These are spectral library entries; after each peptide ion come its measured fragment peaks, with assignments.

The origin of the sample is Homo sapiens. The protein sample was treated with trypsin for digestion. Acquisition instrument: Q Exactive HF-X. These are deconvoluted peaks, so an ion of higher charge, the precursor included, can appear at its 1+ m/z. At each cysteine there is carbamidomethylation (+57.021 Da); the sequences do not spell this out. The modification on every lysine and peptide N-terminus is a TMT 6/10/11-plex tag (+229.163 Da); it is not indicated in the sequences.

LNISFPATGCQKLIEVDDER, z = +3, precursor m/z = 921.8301
101.0712 21 Imm-Q
102.0552 17 Imm-E
110.0715 76
112.0872 32 Imm-R-17
115.0869 21
116.0709 29
120.0811 92 Imm-F
133.0434 26 Imm-C(cam)
136.0761 68
141.1025 23 internal PA-28
155.1264 26
156.1236 27
158.0929 40 y1-17
158.1364 17
159.0921 17
169.0977 38 internal PA
173.1501 71
175.1195 343 y1
175.1567 24
176.1602 28
183.1134 17
183.1497 21
186.1535 45
188.1602 32
200.1399 44 internal NI-28
207.1134 18
212.1036 18
226.1194 28
227.1033 17
228.1351 56 internal NI
229.1674 21
230.1710 782 tag ion
248.1815 52
252.1353 18
269.1252 34
286.1518 41 y2-18
287.1359 52 y2-17
297.1582 42 internal NIS-18
302.1796 24
304.1626 1000 y2
313.2448 17
315.1667 20 internal NIS
315.2603 144 a1
343.2553 243 b1
376.2768 49
402.1630 16 y3-17
419.1895 196 y3
429.3033 33 a2
457.2985 269 b2
480.3151 20
534.2175 33 y4
542.3882 107 a3
570.3833 133 b3
577.3548 30
628.3846 17
629.4207 21 a4
633.2862 73 y5
639.4052 69 b4-18
657.4152 224 b4
664.3869 40
737.3361 32
752.4255 26
762.3292 49 y6
775.4548 35
776.4906 69 a5
786.4736 58 b5-18
804.4844 185 b5
838.3838 35
858.4956 20
875.4136 43 y7
972.5105 17
972.5803 26 b7
988.4960 41 y8
1085.6010 20
1345.7543 25 y9
1541.8237 17
1656.8483 36
1690.8638 39 y12
1747.9993 33 a12
1775.9950 100 b12
1791.9142 34 y13
1802.8821 19
1862.0880 24
1889.0763 69 b13
1960.0062 204 y15
2002.1650 45 b14
2107.0747 40 y16
2131.2034 60 b15
2194.1084 53 y17
2307.1887 29 y18
2345.3032 42 b17
2422.2405 32
2460.3269 100 b18
2534.3186 25
2588.3315 17
2592.3428 27
2606.3562 54
2608.3608 166
2746.4709 57
2763.4851 559 prec
Assignment confidence: 99%

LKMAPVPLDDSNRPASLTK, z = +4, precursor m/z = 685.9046
101.0711 24
102.0551 20
110.0714 89
120.0810 47
136.0760 45
141.1024 20 internal AP-28
158.1365 25
169.0975 35 internal AP
169.1339 51
173.1500 40
175.1193 56
176.1601 36
183.1496 55 internal PL-28
186.1533 27
188.1600 29
211.1446 21 internal PL
212.1033 21
230.1708 652 tag ion
248.1814 33
313.2441 22
315.2601 100 a1
326.1717 39 internal PLD
330.2710 21
343.2550 157 b1
376.2766 230 y1
414.2922 92
441.1990 39 internal PLDD
473.3300 36
477.3244 49 y2
489.3608 99
513.3609 76
573.3470 24
584.3989 45
590.4084 25 y3
618.4049 45
672.5188 50 a2
673.4263 22
677.4413 51 y4
700.5133 135 b2
717.4688 55
726.4728 36
748.4757 35 y5
759.4729 19
803.5593 141 a3
831.5536 290 b3
845.5317 155 y6
858.6010 19
874.5969 254 a4
885.5633 160 b4-17
902.5915 633 b4
955.6528 54
971.6491 22 a5
999.6437 179 b5
1046.5851 29
1070.7188 197 a6
1098.7135 355 b6
1142.7700 44
1152.7515 24
1160.6095 19
1170.7631 126
1200.7402 34
1202.7076 251 y9
1236.6971 20
1307.7343 289
1309.8606 35
1317.7361 176 y10
1330.8568 28
1338.8540 32
1349.8013 91
1371.7288 35
1401.8966 21
1423.8789 33 b9
1426.8342 23
1432.7642 85 y11
1471.9293 28
1475.8661 24
1485.7750 48
1488.7794 29
1538.9039 40 b10
1542.9670 56
1545.8480 81 y12
1555.8773 83
1566.9659 50
1642.9010 462 y13
1643.0341 38
1714.0781 80
1741.9707 33 y14
1746.9604 27
1790.9935 59
1826.1613 46
1839.0225 138 y15
1896.0787 27 b13
1899.1978 346
1910.0612 23 y16
2056.3225 1000
2398.3635 28 y18
2426.3518 36
2511.4412 27
2584.4856 364
2740.6055 407 prec
Assignment confidence: 99%

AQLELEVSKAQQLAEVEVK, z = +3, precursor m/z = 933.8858
101.0712 47 Imm-Q
102.0552 46 Imm-E
110.0715 161
112.0759 54
120.0811 109
133.0434 31
136.0761 147
138.0554 56
138.0918 36
155.1263 35
156.1237 30
158.1366 35
159.0922 34
164.1075 43
173.1501 76
175.1195 91
175.1568 42
176.1601 58
181.0976 30
186.1534 39
188.1602 46
195.1134 46
201.1239 38
221.1290 30
230.1710 1000 tag ion
235.1444 37
242.1502 29 internal QL
248.1814 71
249.1606 40
261.1606 42
273.2133 104 a1
275.1764 53
284.1248 71
301.1924 36
301.2082 206 b1
327.2075 34
360.2293 30
376.2768 392 y1
379.2390 30
401.2723 38 a2
429.2669 262 b2
475.3456 204 y2
514.3564 44 a3
521.3242 31
542.3526 110 b3
549.3436 32
604.3891 142 y3
643.3998 45 a4
671.3944 193 b4
679.4266 44
703.4578 148 y4
763.4776 34
764.4799 151
784.4794 73 b5
831.5220 74
832.4979 96 y5
847.4546 42
849.5334 227
885.5289 37 y6-18
903.5369 160 y6
913.5226 168 b6
916.5762 319
1010.5182 62
1012.5917 82 b7
1016.6221 89 y7
1099.1379 39
1099.6288 61 b8
1144.6837 47 y8
1173.5800 45
1272.7423 38 y9
1312.8108 30
1343.7799 56 y10
1428.8862 77 a9
1456.8829 157 b9
1499.9197 41
1528.9242 68
1627.9843 68 a11
1655.9791 178 b11
1673.0093 66
1701.0417 32 y11
1722.8699 36
1756.0427 79 a12
1784.0385 243 b12
1788.0692 71 y12
1869.1241 38 y13-18
1887.1355 72 y13
1897.1243 140 b13
1968.1627 131 b14
2016.1799 42 y14
2097.2019 185 b15
2129.2683 62 y15
2258.3098 38 y16
2325.3125 119 b17
2371.3936 31 y17
2499.4434 29 y18
2570.4851 42
2625.5115 67
2642.5271 151
2644.5305 321
2782.6313 225
Assignment confidence: 99%